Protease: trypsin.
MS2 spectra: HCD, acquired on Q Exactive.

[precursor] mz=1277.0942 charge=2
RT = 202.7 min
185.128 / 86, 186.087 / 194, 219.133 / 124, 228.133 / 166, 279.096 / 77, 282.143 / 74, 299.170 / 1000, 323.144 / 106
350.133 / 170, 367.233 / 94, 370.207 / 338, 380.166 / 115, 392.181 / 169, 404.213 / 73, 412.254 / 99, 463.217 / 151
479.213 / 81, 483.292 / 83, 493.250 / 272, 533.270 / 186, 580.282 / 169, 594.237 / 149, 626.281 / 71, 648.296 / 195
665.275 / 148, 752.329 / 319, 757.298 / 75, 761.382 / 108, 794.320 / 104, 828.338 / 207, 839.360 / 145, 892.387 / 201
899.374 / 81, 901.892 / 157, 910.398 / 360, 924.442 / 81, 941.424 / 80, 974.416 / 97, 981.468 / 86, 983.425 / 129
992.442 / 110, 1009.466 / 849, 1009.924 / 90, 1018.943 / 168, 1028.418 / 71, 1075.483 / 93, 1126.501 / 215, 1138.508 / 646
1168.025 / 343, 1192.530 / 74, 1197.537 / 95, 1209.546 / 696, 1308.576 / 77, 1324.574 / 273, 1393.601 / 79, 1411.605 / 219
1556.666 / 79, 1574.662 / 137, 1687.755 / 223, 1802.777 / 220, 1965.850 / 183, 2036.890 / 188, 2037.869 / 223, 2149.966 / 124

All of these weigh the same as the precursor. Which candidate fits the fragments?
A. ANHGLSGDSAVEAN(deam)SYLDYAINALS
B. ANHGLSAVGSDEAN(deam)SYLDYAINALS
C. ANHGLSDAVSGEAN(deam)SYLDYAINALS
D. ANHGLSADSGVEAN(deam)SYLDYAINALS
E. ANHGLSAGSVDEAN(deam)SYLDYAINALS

The answer is A.

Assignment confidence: 99%
Assigned peaks: 185.128: internal-AI; 186.087: b2; 219.133: y2; 228.133: internal-IN; 279.096: internal-DY; 299.170: internal-AIN; 323.144: b3; 350.133: internal-DYA; 370.207: internal-AINA; 380.166: b4; 392.181: internal-YLD; 404.213: y4; 412.254: internal-INAL; 463.217: internal-LDYA; 479.213: internal-N(deam)SYL; 493.250: b5; 580.282: b6; 752.329: b8; 839.360: b9; 892.387: b10-H2O; 901.892: b18++; 910.398: b10; 974.416: b19-H2O++; 981.468: a11; 983.425: b19++; 992.442: b11-NH3; 1009.466: b11; 1018.943: b20++; 1075.483: b21++; 1138.508: b12; 1168.025: b23++; 1192.530: b13-NH3; 1209.546: b13; 1324.574: b14; 1393.601: b15-H2O; 1411.605: b15; 1556.666: b16-H2O; 1574.662: b16; 1687.755: b17; 1802.777: b18; 1965.850: b19; 2036.890: b20; 2149.966: b21